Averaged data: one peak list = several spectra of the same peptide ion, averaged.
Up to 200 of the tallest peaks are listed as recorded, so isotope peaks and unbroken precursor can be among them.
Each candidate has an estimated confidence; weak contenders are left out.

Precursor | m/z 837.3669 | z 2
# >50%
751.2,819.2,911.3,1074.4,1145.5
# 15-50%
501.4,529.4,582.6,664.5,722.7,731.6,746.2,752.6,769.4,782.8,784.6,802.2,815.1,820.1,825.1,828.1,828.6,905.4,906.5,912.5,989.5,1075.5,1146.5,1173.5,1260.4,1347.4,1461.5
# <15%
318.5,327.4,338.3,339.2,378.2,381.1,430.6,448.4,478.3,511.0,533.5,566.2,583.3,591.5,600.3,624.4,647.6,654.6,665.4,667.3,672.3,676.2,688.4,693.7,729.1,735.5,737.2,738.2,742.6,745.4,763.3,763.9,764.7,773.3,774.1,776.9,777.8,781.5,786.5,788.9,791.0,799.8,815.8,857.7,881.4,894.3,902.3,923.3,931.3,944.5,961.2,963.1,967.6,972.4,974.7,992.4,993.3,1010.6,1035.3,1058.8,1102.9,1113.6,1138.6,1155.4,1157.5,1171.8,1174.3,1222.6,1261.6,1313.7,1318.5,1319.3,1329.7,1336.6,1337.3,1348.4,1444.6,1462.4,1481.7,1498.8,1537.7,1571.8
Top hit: LVNSDAYC(cam)SYYYR (near certain)
Formula: C75H104N18O24S | Share of listed intensity explained: 46% | Backbone bonds with an ion: 9 of 12 | Taxon: Schizosaccharomyces pombe | Residues whose order the peaks leave open: L1-V2, S9-Y10, Y12-R13
Matched peaks: {"338.3": "y2", "501.4": "y3", "583.3": "b6-NH3", "600.3": "b6", "731.6": "y11++", "745.4": "b7-H2O", "746.2": "b7-NH3", "751.2": "y5", "763.3": "b7", "828.1": "p-H2O++", "894.3": "y6-NH3", "905.4": "b8-H2O", "911.3": "y6", "923.3": "b8", "992.4": "b9-H2O", "993.3": "b9-NH3", "1074.4": "y7", "1075.5": "y7 13C", "1145.5": "y8", "1146.5": "y8 13C", "1155.4": "b10-H2O", "1173.5": "b10", "1174.3": "b10 13C", "1260.4": "y9", "1261.6": "y9 13C", "1318.5": "b11-H2O", "1319.3": "b11-H2O 13C", "1336.6": "b11", "1347.4": "y10", "1348.4": "y10 13C", "1461.5": "y11", "1462.4": "y11 13C"}

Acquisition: Sample: Schizosaccharomyces pombe. Fragmentation: CID. Fragment m/z values are accurate only to about 0.5.